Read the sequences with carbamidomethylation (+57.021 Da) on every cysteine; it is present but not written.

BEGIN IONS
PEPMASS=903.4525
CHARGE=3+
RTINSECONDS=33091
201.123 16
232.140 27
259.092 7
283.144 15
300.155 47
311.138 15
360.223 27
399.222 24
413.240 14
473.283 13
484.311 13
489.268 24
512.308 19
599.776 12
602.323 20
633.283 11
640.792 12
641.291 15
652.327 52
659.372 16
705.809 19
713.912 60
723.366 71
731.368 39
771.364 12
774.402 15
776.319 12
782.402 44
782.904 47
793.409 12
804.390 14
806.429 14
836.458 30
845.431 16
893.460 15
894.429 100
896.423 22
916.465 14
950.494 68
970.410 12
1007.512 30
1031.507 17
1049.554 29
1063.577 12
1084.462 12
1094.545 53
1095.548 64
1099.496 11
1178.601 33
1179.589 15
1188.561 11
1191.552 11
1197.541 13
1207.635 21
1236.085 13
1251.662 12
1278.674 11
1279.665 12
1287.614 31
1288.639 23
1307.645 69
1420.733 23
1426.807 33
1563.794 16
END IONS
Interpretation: VAEVLFDAADANAIEEVNLAYENVK with an M+1 precursor
Est. probability: 75%
Other contenders: VAEVLFDAADAN(+0.98)AIEEVNLAYENVK (15%)
Fragment annotation, assuming the first: y3 +NVK (360.223); y4 +E (489.268); y5 +Y (652.327); y6 +A (723.366); y7 +L (836.458); y8 +N (950.494); y9 +V (1049.554); y10 +E (1178.601); y11 +E (1307.645); y12 +I (1420.733); b3 +VAE (300.155); b4 +V (399.222); b5 +L (512.308); b6 +F (659.372); b7 +D (774.402); b8 +A (845.431); b9 +A (916.465); b10 +D (1031.507); b13 +ANA (1287.614); a5 (484.311); internal AEVL (413.240)

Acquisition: Material from Homo sapiens was analysed. The proteins were cleaved with trypsin. Fragmentation type: HCD.